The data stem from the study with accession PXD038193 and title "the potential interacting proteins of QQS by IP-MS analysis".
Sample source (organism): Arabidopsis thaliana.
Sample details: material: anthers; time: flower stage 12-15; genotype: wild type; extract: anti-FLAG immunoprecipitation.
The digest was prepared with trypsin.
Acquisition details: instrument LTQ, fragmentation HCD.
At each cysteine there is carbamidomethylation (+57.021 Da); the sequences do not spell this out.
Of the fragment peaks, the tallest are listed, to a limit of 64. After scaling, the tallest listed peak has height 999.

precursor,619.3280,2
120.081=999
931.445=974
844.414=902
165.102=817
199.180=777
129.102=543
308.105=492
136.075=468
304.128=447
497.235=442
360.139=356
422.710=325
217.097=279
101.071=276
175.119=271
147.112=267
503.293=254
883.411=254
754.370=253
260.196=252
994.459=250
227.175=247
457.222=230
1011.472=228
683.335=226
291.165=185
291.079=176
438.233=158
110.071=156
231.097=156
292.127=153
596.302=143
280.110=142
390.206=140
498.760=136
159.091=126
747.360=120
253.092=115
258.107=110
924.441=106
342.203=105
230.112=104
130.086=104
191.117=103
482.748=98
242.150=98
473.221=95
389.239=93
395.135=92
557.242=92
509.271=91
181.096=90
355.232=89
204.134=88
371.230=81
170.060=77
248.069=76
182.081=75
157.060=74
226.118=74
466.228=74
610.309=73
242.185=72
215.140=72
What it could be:
* LIQEASSAFSGK: 99%
Mods: none | Monoisotopic mass: 1236.6350 Da | Error: +5.2 ppm | Bond coverage: 10 of 11 | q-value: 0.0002 | Neutral mass: 1236.641 Da
Annotation: 147.112 y1, 204.134 y2, 291.165 y3, 438.233 y4, 509.271 y5, 596.302 y6, 683.335 y7, 754.370 y8, 883.411 y9, 1011.472 y10, 227.175 b2, 355.232 b3, 129.102 y1-H2O, 130.086 y1-NH3, 497.235 y10-H2O^2+, 199.180 a2, 292.127 internal FSG, 101.071 Q immonium, 120.081 F immonium
Likely also present: FCSPEDLTNR [z=2] - 175.119 y1, 308.105 b2, 390.206 y3, 395.135 b3, 503.293 y4, 747.360 y6, 844.414 y7, 931.445 y8